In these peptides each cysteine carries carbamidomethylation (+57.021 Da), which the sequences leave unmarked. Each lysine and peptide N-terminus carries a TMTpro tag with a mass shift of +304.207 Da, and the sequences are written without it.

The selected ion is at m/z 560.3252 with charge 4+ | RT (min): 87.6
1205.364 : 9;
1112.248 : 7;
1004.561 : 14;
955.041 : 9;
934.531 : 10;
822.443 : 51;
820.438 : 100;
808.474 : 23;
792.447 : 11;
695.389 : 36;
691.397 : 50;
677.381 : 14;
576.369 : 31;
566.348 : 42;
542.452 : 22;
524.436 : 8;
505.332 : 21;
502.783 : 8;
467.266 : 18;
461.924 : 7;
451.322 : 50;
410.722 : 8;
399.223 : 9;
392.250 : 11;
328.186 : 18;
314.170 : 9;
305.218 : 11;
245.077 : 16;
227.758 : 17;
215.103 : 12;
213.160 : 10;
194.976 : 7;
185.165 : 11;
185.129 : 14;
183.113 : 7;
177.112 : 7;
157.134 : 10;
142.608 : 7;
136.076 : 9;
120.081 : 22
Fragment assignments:
451.322: y1
566.348: y2
695.389: y3
808.474: y4
392.250: b1
505.332: b2
576.369: b3
691.397: b4
820.438: b5
1004.561: b7
677.381: y3-18
502.783: y6-18^2+
792.447: a5
157.134: internal LA-28
185.129: internal LA
185.165: internal LV-28
213.160: internal LV
215.103: internal VD
245.077: internal DE
314.170: internal ELA
328.186: internal LVD
399.223: internal ALVD
305.218: cleaved tag
Sequences that fit: {"SLADELALVDVLEDK": "99%"}
PTMs: only the fixed ones; Elemental formula: C87[13C]14H170N18[15N]4O33; Calculated monoisotopic mass: 2237.2652 Da; Mass error: +2.9 ppm; Bonds covered: 10 of 14

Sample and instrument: The sample comes from Homo sapiens. Conditions of this sample: material: cells. For digestion, trypsin was used. MS2 fragmentation method: HCD.